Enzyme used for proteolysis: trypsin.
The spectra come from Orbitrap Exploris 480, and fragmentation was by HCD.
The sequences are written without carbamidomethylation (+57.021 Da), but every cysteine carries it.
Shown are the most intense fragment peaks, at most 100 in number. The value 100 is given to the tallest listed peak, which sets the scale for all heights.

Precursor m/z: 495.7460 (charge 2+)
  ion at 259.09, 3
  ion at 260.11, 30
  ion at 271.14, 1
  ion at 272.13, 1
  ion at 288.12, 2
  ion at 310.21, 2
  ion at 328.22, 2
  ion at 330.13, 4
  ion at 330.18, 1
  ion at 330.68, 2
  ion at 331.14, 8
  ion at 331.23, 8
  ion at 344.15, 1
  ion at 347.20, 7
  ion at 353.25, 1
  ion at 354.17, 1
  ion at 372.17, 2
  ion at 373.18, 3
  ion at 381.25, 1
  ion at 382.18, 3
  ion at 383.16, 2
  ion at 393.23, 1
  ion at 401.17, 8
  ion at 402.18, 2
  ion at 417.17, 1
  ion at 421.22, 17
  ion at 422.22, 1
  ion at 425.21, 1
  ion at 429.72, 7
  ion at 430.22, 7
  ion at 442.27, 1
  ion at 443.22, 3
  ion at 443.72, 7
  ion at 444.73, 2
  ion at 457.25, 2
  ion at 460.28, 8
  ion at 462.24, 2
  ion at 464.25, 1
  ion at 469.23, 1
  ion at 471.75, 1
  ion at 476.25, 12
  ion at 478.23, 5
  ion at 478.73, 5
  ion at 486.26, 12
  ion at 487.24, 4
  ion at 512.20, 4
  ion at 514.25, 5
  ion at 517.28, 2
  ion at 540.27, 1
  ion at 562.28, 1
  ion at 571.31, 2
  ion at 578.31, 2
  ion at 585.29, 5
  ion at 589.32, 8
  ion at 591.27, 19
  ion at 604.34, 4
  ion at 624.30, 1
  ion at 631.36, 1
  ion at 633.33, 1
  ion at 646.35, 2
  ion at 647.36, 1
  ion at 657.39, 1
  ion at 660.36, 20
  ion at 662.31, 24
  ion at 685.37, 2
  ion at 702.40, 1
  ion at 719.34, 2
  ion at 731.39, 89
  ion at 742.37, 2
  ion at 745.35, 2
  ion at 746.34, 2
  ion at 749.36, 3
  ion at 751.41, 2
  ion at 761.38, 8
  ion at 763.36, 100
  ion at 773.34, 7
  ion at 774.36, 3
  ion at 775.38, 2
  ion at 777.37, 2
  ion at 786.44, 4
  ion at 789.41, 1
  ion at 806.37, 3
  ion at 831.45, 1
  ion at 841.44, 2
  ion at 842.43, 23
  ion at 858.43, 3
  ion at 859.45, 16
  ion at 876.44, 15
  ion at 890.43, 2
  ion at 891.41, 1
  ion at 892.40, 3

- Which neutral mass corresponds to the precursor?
  989.477 Da, i.e. (m/z − 1.00728) × 2.

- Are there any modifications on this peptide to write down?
  None to report.

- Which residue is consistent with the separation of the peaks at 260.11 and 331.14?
  The interval measures 71.03 and matches alanine (A), residue mass 71.04.

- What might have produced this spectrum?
  MQAAEELAK
Est. probability: 0.90
Other possibilities: none in contention

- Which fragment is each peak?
  259.09	int EE
260.11	b2+
271.14	int QAA
272.13	int AAE
330.13	int AEE
330.68	y6++
331.14	b3+
331.23	y3+
354.17	int EEL-H2O
372.17	int EEL
401.17	int AAEE
402.18	b4+
421.22	y8-H2O++
430.22	y8++
442.27	y4-H2O+
443.22	int AEEL
460.28	y4+
487.24	precursor-NH3++
571.31	y5-H2O+
589.32	y5+
660.36	y6+
731.39	y7+
745.35	a7+
773.34	b7+
841.44	y8-H2O+
842.43	y8-NH3+
859.45	y8+

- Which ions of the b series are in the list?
  b2, b3, b4 and b7.

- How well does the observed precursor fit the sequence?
  m/z calculated: 495.7499. Resulting error: -7.8 ppm.